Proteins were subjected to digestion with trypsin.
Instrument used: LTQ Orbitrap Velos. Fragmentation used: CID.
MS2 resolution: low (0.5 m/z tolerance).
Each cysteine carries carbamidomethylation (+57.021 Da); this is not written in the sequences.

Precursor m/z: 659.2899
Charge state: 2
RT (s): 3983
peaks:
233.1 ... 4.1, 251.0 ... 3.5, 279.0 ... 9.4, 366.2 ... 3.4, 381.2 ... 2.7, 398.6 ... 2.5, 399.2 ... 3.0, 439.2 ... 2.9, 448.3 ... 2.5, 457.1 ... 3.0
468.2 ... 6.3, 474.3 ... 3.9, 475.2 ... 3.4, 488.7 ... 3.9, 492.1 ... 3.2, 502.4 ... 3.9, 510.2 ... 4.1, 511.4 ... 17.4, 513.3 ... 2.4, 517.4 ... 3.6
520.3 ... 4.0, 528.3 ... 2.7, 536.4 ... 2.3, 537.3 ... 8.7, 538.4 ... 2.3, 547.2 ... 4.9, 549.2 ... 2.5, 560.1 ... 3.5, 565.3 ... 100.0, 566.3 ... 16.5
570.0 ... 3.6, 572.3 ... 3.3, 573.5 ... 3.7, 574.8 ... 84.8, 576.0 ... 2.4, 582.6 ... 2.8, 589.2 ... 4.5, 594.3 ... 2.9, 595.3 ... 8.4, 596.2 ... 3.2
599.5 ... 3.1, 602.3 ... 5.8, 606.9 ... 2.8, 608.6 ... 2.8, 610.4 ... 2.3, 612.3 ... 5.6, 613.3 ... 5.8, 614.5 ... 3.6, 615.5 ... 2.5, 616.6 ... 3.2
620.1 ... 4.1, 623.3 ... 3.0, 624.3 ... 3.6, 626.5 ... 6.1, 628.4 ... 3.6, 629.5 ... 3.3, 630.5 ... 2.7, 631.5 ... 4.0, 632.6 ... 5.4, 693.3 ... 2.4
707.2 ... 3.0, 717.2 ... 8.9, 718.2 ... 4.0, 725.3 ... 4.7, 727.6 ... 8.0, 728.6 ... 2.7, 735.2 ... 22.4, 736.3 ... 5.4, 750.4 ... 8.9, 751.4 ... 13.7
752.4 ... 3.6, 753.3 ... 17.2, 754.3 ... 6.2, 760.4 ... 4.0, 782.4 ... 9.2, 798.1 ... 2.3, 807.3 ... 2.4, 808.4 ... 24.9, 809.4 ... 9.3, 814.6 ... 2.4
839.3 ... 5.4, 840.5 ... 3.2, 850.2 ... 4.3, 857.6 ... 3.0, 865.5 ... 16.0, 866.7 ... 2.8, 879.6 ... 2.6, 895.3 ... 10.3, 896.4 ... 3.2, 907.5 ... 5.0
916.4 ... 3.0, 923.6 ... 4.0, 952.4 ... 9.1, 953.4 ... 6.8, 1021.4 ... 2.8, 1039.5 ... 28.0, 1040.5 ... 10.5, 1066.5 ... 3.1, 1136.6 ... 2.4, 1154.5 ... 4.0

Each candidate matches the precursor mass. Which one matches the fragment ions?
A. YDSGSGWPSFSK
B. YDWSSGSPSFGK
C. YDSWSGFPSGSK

Which one? A, YDSGSGWPSFSK. Matched b and y ions stand at 16 for A, 4 for B and 7 for C.

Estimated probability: 99%
Assignments: a2 = 251.0, b2 = 279.0, b3 = 366.2, y3 = 381.2, y4 = 468.2, b5-18 = 492.1, b5 = 510.2, y10-18^2 = 511.4, y5-18 = 547.2, b6-18 = 549.2, y5 = 565.3, y5 iso1 = 566.3, b7-18 = 735.2, b7-18 iso1 = 736.3, y6 = 751.4, y6 iso1 = 752.4, b7 = 753.3, b7 iso1 = 754.3, y7 = 808.4, y7 iso1 = 809.4, y8 = 895.3, y8 iso1 = 896.4, y9 = 952.4, y9 iso1 = 953.4, y10-18 = 1021.4, y10 = 1039.5, y10 iso1 = 1040.5, y11-18 = 1136.6, y11 = 1154.5